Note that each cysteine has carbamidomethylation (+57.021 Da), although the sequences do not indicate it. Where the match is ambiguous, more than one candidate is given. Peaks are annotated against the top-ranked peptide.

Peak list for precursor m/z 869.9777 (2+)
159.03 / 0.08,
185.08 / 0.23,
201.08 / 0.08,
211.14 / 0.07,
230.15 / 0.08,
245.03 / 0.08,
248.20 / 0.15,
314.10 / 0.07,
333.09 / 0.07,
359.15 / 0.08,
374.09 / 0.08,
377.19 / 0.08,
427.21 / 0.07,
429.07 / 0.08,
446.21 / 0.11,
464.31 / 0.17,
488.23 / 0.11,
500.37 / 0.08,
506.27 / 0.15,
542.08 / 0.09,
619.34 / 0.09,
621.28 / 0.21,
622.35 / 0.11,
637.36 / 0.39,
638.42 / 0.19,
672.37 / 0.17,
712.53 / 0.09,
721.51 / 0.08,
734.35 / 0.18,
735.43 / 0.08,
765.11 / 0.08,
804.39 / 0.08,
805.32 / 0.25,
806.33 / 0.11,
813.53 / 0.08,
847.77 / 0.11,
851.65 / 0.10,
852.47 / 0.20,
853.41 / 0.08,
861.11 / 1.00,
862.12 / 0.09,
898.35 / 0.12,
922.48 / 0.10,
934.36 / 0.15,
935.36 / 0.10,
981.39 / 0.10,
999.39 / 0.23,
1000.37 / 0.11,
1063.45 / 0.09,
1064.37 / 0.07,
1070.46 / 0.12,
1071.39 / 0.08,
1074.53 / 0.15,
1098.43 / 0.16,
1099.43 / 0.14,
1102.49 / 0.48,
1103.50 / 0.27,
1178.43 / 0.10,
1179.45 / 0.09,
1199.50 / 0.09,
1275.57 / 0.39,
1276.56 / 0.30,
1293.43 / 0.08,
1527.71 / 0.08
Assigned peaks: 185.08 = y1, 211.14 = b2, 446.21 = b4-H2O, 464.31 = b4, 619.34 = y5-H2O, 637.36 = y5, 638.42 = y5 isotope, 672.37 = b7-NH3, 712.53 = y13-H2O++ or b14-H2O++, 765.11 = y14++, 813.53 = y15++, 861.11 = precursor-H2O++, 922.48 = y8, 1074.53 = a11, 1102.49 = b11, 1103.50 = b11 isotope, 1178.43 = y11, 1179.45 = y11 isotope, 1199.50 = b12, 1275.57 = y12, 1276.56 = y12 isotope
Candidates, best first:
- LPSR[Label:13C(6)15N(4)]PGAQGVEPQNLR[Label:13C(6)15N(4)] (0.99)
Mods: a heavy SILAC label on R4 and a heavy SILAC label on R16
Calculated monoisotopic mass: 1737.9389 Da
Precursor error: +1.1 ppm
Protein match: Transcriptional repressor p66-beta (GATAD2B, Q8WXI9)
Protein's organism: Homo sapiens
Observed mass: 1737.941 Da

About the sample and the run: Sample origin: Homo sapiens. Tandem mass spectra were obtained on Orbitrap Fusion. Fragment m/z values are accurate only to about 0.5.